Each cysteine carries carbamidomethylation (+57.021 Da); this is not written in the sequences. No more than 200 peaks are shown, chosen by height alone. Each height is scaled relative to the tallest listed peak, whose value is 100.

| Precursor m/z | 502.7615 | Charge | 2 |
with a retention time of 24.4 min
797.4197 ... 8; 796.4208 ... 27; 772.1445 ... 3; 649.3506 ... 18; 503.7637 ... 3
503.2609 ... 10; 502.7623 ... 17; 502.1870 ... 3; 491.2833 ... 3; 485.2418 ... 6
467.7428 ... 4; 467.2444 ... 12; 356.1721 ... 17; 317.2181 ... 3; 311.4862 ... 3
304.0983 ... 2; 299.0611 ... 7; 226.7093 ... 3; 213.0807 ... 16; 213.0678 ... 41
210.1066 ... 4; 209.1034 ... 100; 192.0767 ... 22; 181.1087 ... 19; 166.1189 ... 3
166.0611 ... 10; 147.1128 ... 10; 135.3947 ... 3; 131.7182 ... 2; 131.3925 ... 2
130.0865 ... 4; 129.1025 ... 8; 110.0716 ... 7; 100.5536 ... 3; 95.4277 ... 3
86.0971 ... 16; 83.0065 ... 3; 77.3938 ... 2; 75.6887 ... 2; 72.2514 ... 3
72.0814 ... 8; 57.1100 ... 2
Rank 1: AHFSASSGLK (prob. 99%)
Modifications: none | Calculated mass: 1003.5087 Da | Mass error: -0.2 ppm | Bonds covered: 6 of 9 | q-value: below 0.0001 | Source protein: Large subunit ribosomal protein L24 (CNAG_04021, J9VPA5) | Location: 17-26 | Taxon: Cryptococcus neoformans | Residues the ladder does not order: S4-A5, G8-L9
Ion assignments:
209.1034,b2
796.4208,y8
181.1087,a2
649.3506,y7
502.7623,parent^2
356.1721,b3
86.0971,Imm-L/I
467.2444,y9^2
503.2609,parent^2 isotope
147.1128,y1
129.1025,y1-H2O
797.4197,y8 isotope
110.0716,Imm-H
210.1066,b2 isotope
130.0865,y1-NH3
467.7428,y9^2 isotope
503.7637,parent^2 2nd isotope
317.2181,y3
491.2833,y5

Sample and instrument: The specimen is from Cryptococcus neoformans VNI. The sample: strain: clinical isolate 2807 (VNI); material: cytoplasmic protein extract of yeast cells; medium: minimal medium. The enzyme used for digestion was trypsin. Source instrument: Q Exactive HF.